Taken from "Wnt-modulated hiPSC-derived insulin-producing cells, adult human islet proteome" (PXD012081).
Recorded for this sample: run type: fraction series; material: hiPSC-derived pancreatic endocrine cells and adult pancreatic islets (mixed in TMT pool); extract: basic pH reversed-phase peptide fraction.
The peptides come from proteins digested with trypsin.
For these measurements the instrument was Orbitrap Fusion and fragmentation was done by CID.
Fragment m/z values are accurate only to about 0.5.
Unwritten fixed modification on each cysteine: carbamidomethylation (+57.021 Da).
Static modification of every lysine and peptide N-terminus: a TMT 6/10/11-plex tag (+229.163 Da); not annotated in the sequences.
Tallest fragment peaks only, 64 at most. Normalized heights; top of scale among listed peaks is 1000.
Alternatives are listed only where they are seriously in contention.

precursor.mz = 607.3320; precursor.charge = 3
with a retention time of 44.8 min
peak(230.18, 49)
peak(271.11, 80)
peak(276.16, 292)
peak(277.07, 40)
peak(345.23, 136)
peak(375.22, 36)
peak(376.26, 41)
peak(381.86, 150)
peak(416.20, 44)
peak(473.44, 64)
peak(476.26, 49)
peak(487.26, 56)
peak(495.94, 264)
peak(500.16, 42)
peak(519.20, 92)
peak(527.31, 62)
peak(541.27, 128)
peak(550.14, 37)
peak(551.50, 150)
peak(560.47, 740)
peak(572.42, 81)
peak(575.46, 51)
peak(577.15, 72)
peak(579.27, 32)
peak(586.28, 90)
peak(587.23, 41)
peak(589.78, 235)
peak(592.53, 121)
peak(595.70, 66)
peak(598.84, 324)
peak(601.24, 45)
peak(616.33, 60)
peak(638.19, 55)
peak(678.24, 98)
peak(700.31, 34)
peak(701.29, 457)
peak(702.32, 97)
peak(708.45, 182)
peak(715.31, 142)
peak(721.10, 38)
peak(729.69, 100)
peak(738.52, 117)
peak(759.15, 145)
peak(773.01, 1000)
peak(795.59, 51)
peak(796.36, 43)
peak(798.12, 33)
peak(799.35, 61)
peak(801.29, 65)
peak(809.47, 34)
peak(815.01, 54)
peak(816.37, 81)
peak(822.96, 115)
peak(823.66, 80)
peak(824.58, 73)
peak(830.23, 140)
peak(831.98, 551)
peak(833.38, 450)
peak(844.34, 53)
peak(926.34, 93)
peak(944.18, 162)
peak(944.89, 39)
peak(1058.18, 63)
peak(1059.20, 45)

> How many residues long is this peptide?
Number of residues: 11.

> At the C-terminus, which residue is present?
Residue: arginine (R).

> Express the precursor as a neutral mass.
Result 1818.974 Da; calc: (m/z − 1.00728) × 3.

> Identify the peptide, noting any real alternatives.
DQLDEVEKETR, 99%

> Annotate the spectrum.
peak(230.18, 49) ?
peak(271.11, 80) ?
peak(276.16, 292) y2
peak(277.07, 40) ?
peak(345.23, 136) b1
peak(375.22, 36) ?
peak(376.26, 41) ?
peak(381.86, 150) y4^2
peak(416.20, 44) ?
peak(473.44, 64) ?
peak(476.26, 49) ?
peak(487.26, 56) ?
peak(495.94, 264) y6^2
peak(500.16, 42) ?
peak(519.20, 92) ?
peak(527.31, 62) ?
peak(541.27, 128) ?
peak(550.14, 37) ?
peak(551.50, 150) y7-H2O^2
peak(560.47, 740) y7^2
peak(572.42, 81) ?
peak(575.46, 51) ?
peak(577.15, 72) ?
peak(579.27, 32) ?
peak(586.28, 90) b3
peak(587.23, 41) b3 iso1
peak(589.78, 235) ?
peak(592.53, 121) ?
peak(595.70, 66) ?
peak(598.84, 324) ?
peak(601.24, 45) ?
peak(616.33, 60) ?
peak(638.19, 55) ?
peak(678.24, 98) ?
peak(700.31, 34) ?
peak(701.29, 457) b4
peak(702.32, 97) b4 iso1
peak(708.45, 182) b8^2
peak(715.31, 142) ?
peak(721.10, 38) ?
peak(729.69, 100) ?
peak(738.52, 117) y10^2
peak(759.15, 145) ?
peak(773.01, 1000) b9^2
peak(795.59, 51) ?
peak(796.36, 43) ?
peak(798.12, 33) ?
peak(799.35, 61) ?
peak(801.29, 65) ?
peak(809.47, 34) ?
peak(815.01, 54) ?
peak(816.37, 81) ?
peak(822.96, 115) ?
peak(823.66, 80) b10^2
peak(824.58, 73) ?
peak(830.23, 140) b5
peak(831.98, 551) ?
peak(833.38, 450) ?
peak(844.34, 53) ?
peak(926.34, 93) ?
peak(944.18, 162) ?
peak(944.89, 39) ?
peak(1058.18, 63) ?
peak(1059.20, 45) ?

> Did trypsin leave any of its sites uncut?
1: after K8.

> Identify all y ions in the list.
y2, y4, y6, y7 and y10.